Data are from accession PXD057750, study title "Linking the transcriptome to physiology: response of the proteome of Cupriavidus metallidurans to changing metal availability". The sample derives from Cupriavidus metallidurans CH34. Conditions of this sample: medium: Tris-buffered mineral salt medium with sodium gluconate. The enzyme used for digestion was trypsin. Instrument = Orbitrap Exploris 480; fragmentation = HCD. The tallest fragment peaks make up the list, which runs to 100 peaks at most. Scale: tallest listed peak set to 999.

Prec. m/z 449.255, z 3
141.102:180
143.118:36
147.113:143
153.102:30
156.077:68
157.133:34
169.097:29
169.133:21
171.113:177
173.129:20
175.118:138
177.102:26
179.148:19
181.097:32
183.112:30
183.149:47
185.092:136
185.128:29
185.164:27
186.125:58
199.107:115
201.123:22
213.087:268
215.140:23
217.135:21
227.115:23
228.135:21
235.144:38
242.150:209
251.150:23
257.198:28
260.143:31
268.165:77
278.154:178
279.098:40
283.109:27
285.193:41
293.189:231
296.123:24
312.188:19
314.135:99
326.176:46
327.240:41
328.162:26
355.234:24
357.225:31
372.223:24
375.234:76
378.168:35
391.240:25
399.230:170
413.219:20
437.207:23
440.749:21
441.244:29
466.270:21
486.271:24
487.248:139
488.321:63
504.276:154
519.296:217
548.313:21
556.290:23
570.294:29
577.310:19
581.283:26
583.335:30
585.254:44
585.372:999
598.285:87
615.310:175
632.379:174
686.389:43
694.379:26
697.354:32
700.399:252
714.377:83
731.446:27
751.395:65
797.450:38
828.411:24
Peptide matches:
- [Carbamidomethyl]-KVSDQVIAGLMK	0.55
- K[Carbamidomethyl]VSDQVIAGLMK	0.30
Species: Cupriavidus metallidurans; Precursor neutral mass: 1344.743 Da
Ion assignments under the best match:
519.296  y5
242.150  int. IAG
278.154  y2
615.310  b5
632.379  y6
147.113  y1
487.248  b4
598.285  b5-NH3
714.377  b6
268.165  b2-NH3
186.125  b1
285.193  b2
697.354  b6-NH3
260.143  y2-H2O
441.244  b8-NH3²⁺
257.198  a2
731.446  y7
391.240  y3
355.234  int. IAGL
372.223  b3
440.749  b8-H2O²⁺